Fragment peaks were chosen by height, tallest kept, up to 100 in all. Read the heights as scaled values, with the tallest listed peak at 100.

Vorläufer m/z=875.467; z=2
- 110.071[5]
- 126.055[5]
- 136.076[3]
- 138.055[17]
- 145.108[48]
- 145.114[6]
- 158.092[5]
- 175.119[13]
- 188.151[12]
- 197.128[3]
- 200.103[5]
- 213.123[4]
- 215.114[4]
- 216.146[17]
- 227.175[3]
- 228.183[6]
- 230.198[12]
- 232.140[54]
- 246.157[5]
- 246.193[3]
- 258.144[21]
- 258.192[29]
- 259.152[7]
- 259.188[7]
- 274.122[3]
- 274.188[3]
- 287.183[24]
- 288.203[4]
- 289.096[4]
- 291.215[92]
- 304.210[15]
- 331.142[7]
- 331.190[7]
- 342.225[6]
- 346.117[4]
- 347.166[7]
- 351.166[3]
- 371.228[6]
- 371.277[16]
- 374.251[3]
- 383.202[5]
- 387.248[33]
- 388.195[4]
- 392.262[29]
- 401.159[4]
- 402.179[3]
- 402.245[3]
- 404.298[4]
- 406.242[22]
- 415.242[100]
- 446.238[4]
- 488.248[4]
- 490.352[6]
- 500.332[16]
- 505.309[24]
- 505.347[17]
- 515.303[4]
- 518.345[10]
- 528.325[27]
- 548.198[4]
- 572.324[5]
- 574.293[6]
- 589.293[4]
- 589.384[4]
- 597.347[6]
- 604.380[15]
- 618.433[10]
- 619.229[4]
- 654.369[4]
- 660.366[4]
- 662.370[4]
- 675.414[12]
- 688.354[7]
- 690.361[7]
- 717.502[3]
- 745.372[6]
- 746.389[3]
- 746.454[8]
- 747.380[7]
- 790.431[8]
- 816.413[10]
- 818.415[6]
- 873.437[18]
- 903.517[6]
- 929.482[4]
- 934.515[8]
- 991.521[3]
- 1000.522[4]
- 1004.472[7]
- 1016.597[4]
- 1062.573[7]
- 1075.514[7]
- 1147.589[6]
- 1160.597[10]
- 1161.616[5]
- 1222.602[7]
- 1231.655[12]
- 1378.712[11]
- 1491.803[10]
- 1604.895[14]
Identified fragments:
145.108: intact tag
188.151: a1
200.103: internal AQ
216.146: b1
259.188: a2
274.122: internal LC(cam)
274.188: y1-NH3
287.183: b2
289.096: internal C(cam)GA
291.215: y1
331.142: internal LC(cam)G
346.117: internal C(cam)GAG
387.248: a3
402.179: internal QLC(cam)
406.242: y2
415.242: b3
500.332: a4
505.309: y3
528.325: b4
604.380: y4
675.414: y5
688.354: b5
745.372: b6
746.454: y6
816.413: b7
873.437: b8
934.515: y8
1004.472: b9
1062.573: y10
1075.514: b10
1222.602: y11
Sequence: (itraq4)-AAQLC(cam)GAGMAAVVDK(itraq4), probability 99%
Modifications: an iTRAQ 4-plex tag on the N-terminus, carbamidomethylation on C5 and an iTRAQ 4-plex tag on K15; Chemical formula: C68[13C]6H128N20[15N]2O22S2; Calculated monoisotopic mass: 1748.9157 Da; Intensity explained: 51%; Bonds covered: 14 of 14; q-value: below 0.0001; Species: Mus musculus; Neutral mass: 1748.919 Da; Stretches of unproven order: none

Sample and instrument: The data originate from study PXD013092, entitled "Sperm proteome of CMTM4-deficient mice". Organism: Mus musculus. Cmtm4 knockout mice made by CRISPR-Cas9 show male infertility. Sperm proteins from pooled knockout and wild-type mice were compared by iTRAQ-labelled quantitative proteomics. Sample details: material: sperm; itraq mix: Cmtm4 knockout and wild type. The sample was digested using trypsin. MS/MS acquired on Q Exactive.